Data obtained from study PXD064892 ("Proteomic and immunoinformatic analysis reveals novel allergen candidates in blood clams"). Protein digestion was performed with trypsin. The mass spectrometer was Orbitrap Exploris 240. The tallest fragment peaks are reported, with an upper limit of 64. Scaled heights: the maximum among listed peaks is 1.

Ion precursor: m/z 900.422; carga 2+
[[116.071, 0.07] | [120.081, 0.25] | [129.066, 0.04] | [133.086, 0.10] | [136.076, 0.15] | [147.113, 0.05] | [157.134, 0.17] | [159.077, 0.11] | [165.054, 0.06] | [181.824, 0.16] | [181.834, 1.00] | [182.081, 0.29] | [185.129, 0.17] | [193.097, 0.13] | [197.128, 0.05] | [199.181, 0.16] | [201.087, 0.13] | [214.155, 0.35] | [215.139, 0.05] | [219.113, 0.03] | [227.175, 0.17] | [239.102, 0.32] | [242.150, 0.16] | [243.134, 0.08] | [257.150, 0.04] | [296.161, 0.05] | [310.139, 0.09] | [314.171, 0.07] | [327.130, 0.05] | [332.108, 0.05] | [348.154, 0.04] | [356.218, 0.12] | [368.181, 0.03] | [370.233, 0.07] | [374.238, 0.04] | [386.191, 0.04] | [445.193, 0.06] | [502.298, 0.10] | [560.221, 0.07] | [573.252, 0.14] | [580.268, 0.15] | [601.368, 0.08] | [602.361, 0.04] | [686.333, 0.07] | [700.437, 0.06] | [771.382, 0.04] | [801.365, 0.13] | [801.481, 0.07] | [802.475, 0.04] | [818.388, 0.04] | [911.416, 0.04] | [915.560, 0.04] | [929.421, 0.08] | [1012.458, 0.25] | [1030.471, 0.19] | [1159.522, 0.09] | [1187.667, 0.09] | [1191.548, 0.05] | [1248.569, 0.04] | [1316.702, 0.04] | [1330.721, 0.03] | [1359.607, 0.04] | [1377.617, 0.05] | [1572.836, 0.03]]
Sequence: (cam)-AISDELDQTFAELAGY
Est. probability: 0.45
Other possibilities: AISDE(cam)LDQTFAELAGY (0.20); AISD(cam)ELDQTFAELAGY (0.20)
Neutral mass: 1798.829 Da
Matched peaks (first sequence): y1 at 182.081, y2 at 239.102, y3 at 310.139, b1 at 129.066, b2 at 242.150, b5 at 573.252, b6 at 686.333, b7 at 801.365, b8 at 929.421, b9 at 1030.471, b11 at 1248.569, b12 at 1377.617, b8-H2O at 911.416, b9-H2O at 1012.458, b10-H2O at 1159.522, b12-H2O at 1359.607, a2 at 214.155, internal-AEL-H2O at 296.161, internal-AEL at 314.171, internal-SDE at 332.108, internal-FAE at 348.154, internal-ISDE at 445.193, immonium F at 120.081, immonium Y at 136.076